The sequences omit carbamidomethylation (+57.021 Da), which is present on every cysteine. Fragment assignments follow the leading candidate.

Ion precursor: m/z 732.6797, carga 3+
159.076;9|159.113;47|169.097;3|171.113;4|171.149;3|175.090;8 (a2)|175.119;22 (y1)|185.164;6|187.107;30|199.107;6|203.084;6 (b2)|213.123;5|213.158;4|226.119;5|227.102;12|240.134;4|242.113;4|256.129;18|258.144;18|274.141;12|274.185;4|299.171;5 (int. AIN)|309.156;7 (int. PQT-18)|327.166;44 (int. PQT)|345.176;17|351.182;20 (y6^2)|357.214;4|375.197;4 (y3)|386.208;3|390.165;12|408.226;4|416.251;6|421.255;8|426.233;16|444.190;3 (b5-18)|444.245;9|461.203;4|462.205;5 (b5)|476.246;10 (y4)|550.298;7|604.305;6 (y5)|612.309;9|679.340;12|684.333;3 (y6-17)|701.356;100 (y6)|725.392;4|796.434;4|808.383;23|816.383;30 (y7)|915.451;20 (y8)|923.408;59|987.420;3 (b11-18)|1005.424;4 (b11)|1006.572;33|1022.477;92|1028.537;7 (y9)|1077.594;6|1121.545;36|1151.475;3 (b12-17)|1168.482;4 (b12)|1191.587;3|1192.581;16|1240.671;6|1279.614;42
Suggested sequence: AMSTAINSDGGYLVDPQTAER
Confidence: 0.99
Modified residues: none
Chemical formula: C91H146N26O35S
Theoretical neutral mass: 2195.0165 Da
Precursor mass error: +0.4 ppm
Source protein: Major capsid protein, HK97 family (SPO2261, Q5LR69)
Residues: 99-119
Species: Ruegeria pomeroyi
Order not fixed by the main ion series: A1-M2, S3-A5, I6-G11, A19-E20

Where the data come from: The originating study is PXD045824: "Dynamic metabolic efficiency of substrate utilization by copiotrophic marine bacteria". The study's record names Alteromonas macleodii and Ruegeria pomeroyi DSS-3. The sample: strain: DSS-3; material: cells; medium: acetate. Proteins were proteolysed with trypsin. The peptides were measured on Orbitrap Fusion.